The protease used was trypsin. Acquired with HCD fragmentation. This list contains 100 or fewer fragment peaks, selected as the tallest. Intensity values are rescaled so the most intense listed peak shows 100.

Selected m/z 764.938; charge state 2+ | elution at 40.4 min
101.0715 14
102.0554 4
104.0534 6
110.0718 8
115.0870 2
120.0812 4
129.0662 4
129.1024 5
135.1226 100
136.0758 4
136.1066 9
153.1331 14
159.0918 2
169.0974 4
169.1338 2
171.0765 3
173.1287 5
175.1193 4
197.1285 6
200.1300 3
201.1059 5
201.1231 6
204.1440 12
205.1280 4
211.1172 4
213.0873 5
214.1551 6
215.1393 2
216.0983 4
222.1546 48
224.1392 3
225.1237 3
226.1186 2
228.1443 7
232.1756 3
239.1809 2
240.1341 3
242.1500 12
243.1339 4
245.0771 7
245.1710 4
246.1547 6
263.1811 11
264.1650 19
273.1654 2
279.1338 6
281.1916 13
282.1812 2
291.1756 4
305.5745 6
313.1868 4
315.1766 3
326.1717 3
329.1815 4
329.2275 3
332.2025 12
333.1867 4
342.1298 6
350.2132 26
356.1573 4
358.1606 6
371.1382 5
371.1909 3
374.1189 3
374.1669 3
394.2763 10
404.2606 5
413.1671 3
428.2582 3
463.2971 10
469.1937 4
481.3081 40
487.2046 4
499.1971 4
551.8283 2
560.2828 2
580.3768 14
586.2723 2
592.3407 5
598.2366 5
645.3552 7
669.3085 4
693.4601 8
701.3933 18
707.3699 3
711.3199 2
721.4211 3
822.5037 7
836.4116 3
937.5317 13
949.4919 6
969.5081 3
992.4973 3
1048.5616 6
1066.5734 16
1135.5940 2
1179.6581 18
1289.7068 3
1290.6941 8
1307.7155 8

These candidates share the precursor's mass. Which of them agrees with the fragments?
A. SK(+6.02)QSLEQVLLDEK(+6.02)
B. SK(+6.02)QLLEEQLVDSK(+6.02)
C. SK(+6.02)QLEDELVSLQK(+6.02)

Option C. Looking at matched b and y ions, we get 6 for A, 10 for B and 21 for C.

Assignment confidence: 99%
Labelled peaks: 135.12 = y1-H2O, 222.15 = b2, 481.31 = y4, 350.21 = b3, 264.17 = y2-NH3, 1179.66 = y10, 1066.57 = y9, 153.13 = y1, 580.38 = y5, 101.07 = imm Q, 937.53 = y8, 281.19 = y2, 332.20 = b3-H2O, 242.15 = QL internal, 204.14 = b2-H2O, 263.18 = y2-H2O, 394.28 = y3, 463.30 = b4, 136.11 = y1-NH3, 1307.72 = y11, 1290.69 = y11-NH3, 693.46 = y6, 822.50 = y7, 645.36 = y11-H2O^2, 245.08 = ED internal, 1048.56 = b9, 358.16 = LED internal, 201.12 = SL internal, 949.49 = b8, 214.16 = QL-CO internal, 592.34 = b5, 173.13 = SL-CO internal, 333.19 = b3-NH3, 102.06 = imm E, 205.13 = b2-NH3, 329.18 = SLQ internal, 243.13 = LE internal, 487.20 = LEDE internal, 1289.71 = y11-H2O, 836.41 = b7, 721.42 = y12^2, 374.12 = EDE internal, 707.37 = b6, 225.12 = LE-H2O internal, 371.19 = QLE internal, 1135.59 = b10, 215.14 = LE-CO internal